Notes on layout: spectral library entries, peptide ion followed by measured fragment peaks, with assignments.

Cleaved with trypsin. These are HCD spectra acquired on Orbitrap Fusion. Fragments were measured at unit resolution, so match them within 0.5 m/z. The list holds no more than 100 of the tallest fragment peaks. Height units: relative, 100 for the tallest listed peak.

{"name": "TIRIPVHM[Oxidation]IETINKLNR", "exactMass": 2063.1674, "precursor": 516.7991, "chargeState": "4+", "msms": {"129.13": 31, "157.12": [19, "y1-H2O"], "159.10": 22, "175.10": [21, "y1"], "185.15": 19, "187.28": 42, "201.17": 9, "215.20": [36, "b2"], "226.15": 15, "243.17": 12, "272.16": [7, "y2-NH3"], "289.17": [11, "y2"], "322.71": [11, "y5^2"], "371.30": [6, "b3"], "374.27": 8, "385.23": [6, "y3-NH3"], "386.26": 7, "395.35": 15, "402.24": [33, "y3"], "409.39": [23, "b7^2"], "482.92": [17, "b8^2"], "484.24": [12, "b4"], "485.39": 11, "496.70": 27, "501.00": 62, "512.67": 30, "530.37": [14, "y4"], "568.32": 21, "575.78": 22, "603.90": [45, "b10^2"], "644.36": [24, "y5"], "645.42": [29, "b11-H2O^2"], "647.31": 100, "654.50": [28, "b11^2"], "680.42": [31, "b6"], "706.33": 14, "725.37": 21, "736.36": 8, "748.35": 6, "754.83": 8, "789.30": 13, "817.40": [8, "b7"], "818.46": 6, "819.36": 24, "848.39": 12, "849.37": 15, "862.62": 6, "902.38": 6, "917.39": 3, "918.45": 3, "919.49": 5, "987.51": [3, "y8"], "988.53": 3, "1015.44": 3, "1016.49": 1, "1043.39": 1, "1044.41": 1, "1100.56": [2, "y9"], "1144.46": 1, "1152.56": 1}}
P(correct): 99%